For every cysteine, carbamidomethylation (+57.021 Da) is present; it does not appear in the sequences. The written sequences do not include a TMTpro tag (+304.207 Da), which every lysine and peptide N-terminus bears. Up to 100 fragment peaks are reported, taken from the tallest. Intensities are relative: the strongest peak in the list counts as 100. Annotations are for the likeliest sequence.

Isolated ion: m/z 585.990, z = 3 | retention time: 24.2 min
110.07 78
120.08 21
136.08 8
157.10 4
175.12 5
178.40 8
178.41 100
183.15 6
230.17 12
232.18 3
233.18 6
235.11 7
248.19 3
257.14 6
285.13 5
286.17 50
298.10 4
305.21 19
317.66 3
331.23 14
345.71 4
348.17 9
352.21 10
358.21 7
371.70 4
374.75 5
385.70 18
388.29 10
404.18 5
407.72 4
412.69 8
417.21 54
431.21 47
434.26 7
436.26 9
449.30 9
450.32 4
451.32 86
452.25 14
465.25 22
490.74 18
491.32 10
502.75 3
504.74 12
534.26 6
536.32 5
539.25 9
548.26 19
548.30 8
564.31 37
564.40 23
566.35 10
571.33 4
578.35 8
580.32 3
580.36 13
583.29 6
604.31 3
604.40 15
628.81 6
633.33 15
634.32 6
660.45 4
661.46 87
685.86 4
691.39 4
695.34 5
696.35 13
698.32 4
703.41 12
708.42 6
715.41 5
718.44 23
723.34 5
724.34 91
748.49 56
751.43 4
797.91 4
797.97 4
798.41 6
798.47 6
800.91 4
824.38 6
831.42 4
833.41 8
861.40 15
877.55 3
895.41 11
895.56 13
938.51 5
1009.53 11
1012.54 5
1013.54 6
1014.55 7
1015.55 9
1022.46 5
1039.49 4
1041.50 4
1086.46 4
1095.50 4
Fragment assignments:
451.32: y1
564.40: y2
661.46: y3
331.23: y3(2+)
748.49: y4
374.75: y4(2+)
895.56: y5
465.25: b1
564.31: b2
724.34: b3
861.40: b4
431.21: b4(2+)
504.74: b5(2+)
1095.50: b6
548.26: b6(2+)
877.55: y5-18
539.25: b6-18(2+)
536.32: a2
696.35: a3
833.41: a4
580.32: precursor-17(3+)
235.11: int FS
257.14: int HF-28
285.13: int HF
298.10: int CH
110.07: immonium H
120.08: immonium F
305.21: cleaved tag
First choice: CVCHFSPLK
How sure: near certain
PTMs: only the fixed ones; Molecular formula: C66[13C]14H128N16[15N]4O19S2; Bonds covered: 8 of 8; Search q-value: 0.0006; Source protein: Proliferation-associated protein 2G4 (PA2G4, Q9UQ80); Location: 85-93; Organism: Homo sapiens; Neutral mass: 1754.948 Da; Termini: one end was not made by the enzyme

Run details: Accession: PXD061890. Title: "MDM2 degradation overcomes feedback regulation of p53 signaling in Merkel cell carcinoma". Sample from Homo sapiens. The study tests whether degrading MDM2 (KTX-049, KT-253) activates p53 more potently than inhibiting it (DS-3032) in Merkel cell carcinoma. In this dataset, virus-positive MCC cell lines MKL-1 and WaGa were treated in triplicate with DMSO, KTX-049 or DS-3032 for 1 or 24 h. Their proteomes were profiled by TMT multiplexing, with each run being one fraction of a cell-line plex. Cells lysed in 8 M urea/EPPS, reduced (TCEP), alkylated (iodoacetamide), methanol-chloroform precipitated, trypsin digested, TMT labelled and fractionated; analysed on Orbitrap Fusion Lumos. Proteins were subjected to digestion with trypsin. Spectra were acquired by HCD fragmentation; the instrument was Orbitrap Fusion Lumos.